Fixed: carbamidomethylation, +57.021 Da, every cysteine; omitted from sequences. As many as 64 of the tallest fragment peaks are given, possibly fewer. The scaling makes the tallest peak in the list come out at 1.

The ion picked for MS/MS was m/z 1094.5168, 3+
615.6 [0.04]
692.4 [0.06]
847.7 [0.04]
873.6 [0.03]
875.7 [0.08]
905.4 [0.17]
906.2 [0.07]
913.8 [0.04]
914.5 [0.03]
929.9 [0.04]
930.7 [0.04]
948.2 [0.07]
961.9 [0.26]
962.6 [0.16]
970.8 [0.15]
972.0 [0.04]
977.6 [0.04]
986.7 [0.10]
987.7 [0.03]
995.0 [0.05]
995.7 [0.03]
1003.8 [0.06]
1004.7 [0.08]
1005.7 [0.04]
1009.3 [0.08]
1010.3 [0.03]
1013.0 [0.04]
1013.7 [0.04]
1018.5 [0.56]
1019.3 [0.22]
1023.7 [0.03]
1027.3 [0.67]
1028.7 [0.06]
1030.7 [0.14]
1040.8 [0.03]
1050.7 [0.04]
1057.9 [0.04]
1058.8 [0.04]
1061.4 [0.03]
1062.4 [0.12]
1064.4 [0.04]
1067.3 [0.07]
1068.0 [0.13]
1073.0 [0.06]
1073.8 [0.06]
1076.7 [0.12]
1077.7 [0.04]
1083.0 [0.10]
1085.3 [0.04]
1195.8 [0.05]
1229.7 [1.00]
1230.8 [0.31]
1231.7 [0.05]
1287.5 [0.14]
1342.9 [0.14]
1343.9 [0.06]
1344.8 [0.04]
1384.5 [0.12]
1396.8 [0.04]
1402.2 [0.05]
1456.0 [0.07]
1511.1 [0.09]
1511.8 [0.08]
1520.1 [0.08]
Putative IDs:
- QEAADGHPAM[Oxidation]SSHFTQDLLPEQGIQDAFPK (0.90)
PTMs: oxidation on M10; Error: +5.8 ppm; Matched intensity: 51%; Cleavages seen: 9 of 29; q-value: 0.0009
Fragment matches: y8+ = 875.7, y9+ = 1003.8, y11+ = 1229.7, y12+ = 1342.9, y13+ = 1456.0, y23++ = 1287.5, y25++ = 1384.5, y28+++ = 1009.3, b18++ = 970.8, b19++ = 1027.3, b28++ = 1520.1, y9-NH3+ = 986.7, b7-NH3+ = 692.4, b28-H2O++ = 1511.1, y26+++ or b18-H2O++ = 961.9, y9-NH3+ 13C = 987.7, y11+ 13C = 1230.8, y12+ 13C = 1343.9

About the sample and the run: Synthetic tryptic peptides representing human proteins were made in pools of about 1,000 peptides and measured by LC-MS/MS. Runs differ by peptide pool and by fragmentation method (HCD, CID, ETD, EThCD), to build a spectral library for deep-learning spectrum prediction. Conditions of this sample: run type: standard; material: synthetic tryptic peptide pool. The instrument was Orbitrap Fusion ETD, and the fragmentation method was CID. The fragment scans are low resolution (about ±0.5 m/z). Origin: chemical peptide synthesis.